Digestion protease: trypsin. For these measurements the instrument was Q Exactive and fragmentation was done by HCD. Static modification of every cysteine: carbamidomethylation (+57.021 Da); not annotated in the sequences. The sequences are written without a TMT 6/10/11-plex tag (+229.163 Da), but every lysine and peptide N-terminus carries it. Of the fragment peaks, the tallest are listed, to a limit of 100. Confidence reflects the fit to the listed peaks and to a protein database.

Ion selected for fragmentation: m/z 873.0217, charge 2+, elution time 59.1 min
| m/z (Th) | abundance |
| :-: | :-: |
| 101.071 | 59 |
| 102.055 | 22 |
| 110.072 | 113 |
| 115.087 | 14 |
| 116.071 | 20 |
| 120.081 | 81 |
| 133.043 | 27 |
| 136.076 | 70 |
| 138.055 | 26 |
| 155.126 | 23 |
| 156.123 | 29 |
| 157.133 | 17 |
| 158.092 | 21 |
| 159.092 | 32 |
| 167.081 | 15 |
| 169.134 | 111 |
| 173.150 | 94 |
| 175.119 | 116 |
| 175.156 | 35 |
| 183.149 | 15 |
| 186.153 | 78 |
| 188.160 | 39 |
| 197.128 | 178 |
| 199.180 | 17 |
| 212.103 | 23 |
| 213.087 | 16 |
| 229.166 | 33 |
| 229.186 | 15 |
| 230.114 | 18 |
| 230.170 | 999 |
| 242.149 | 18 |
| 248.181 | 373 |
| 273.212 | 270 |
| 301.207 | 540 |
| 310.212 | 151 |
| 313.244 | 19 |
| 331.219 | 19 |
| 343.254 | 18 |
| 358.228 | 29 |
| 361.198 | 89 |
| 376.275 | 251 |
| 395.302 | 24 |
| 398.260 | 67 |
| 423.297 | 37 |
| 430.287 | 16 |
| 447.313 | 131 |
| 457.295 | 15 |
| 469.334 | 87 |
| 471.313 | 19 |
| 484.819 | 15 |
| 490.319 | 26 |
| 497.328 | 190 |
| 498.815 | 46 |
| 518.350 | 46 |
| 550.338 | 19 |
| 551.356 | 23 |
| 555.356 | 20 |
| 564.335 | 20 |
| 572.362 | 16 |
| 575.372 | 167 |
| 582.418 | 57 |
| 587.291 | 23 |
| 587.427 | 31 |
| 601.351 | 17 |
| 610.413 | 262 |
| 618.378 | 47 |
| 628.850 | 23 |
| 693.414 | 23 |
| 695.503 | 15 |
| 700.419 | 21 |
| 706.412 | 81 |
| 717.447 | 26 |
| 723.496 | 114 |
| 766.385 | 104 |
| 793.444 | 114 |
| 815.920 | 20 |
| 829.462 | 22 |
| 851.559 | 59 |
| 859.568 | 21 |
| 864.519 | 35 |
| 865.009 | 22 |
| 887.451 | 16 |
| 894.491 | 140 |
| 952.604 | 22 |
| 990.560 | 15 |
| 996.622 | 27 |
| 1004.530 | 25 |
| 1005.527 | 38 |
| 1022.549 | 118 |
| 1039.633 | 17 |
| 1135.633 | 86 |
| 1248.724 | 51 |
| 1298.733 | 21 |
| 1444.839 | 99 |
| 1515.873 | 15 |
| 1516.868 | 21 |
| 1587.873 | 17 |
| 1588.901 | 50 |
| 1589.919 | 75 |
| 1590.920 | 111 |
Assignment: APVLIQTSMGAAK
Assignment confidence: 0.99
Alternative assignments: none
Calculated mass: 1744.0323 Da; Precursor mass error: -2.0 ppm; Bond coverage: 12 of 12; Precursor neutral mass: 1744.029 Da; Order not shown by the fragments: none
Annotation: y1 376.275 | y2 447.313 | y3 518.350 | y4 575.372 | y5 706.412 | y6 793.444 | y7 894.491 | y8 1022.549 | y9 1135.633 | y10 1248.724 | y12 1444.839 | b1 301.207 | b2 398.260 | b3 497.328 | b4 610.413 | b5 723.496 | b6 851.559 | b7 952.604 | b8 1039.633 | b11 1298.733 | y2-NH3 430.287 | y8-H2O 1004.530 | y8-NH3 1005.527 | a1 273.212 | a3 469.334 | a4 582.418 | a5 695.503 | PV-CO internal 169.134 | PV internal 197.128 | QT-H2O internal 212.103 | QT internal 230.114 | IQ internal 242.149 | PVL internal 310.212 | PVLI internal 423.297 | PVLIQ internal 551.356 | imm. Q 101.071 | cleaved tag 230.170